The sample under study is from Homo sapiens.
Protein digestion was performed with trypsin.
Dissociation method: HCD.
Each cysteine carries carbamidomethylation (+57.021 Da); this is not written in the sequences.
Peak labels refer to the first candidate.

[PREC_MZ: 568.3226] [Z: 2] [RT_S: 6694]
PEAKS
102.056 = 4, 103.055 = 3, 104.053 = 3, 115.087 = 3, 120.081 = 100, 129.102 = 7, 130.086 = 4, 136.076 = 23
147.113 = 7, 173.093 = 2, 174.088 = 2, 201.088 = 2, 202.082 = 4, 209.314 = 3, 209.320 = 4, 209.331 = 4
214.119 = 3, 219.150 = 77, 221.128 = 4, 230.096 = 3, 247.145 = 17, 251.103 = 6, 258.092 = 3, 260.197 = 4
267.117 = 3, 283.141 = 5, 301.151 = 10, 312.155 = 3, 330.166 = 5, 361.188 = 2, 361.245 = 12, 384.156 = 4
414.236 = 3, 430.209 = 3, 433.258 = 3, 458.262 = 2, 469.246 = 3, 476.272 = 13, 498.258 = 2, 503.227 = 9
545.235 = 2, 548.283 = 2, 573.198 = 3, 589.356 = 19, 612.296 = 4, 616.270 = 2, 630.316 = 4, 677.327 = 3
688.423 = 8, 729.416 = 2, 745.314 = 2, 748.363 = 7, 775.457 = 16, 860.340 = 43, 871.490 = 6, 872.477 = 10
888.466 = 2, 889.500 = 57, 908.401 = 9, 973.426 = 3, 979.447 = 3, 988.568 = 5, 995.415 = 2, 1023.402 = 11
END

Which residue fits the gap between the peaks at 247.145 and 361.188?
The residue mass of asparagine (N) is 114.043, which matches the gap of 114.043.

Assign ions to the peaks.
y1 at 147.11; y2 at 260.20; y3 at 361.25; y4 at 476.27; y5 at 589.36; y6 at 688.42; y7 at 775.46; y8 at 889.50; y9 at 988.57; b2 at 247.15; b3 at 361.19; y1-H2O at 129.10; y1-NH3 at 130.09; y4-H2O at 458.26; y8-H2O at 871.49; y8-NH3 at 872.48; b4-H2O at 430.21; a2 at 219.15; int(NS-CO) at 174.09; int(NS) at 202.08; int(VN) at 214.12; int(VNS-H2O) at 283.14; int(VNS) at 301.15; int(IN[+0.9840]T-H2O) at 312.16; int(IN[+0.9840]T) at 330.17; int(NSVI) at 414.24; F immonium at 120.08

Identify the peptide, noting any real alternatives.
FVNSVIN[+0.9840]TLK
Estimated probability: 99%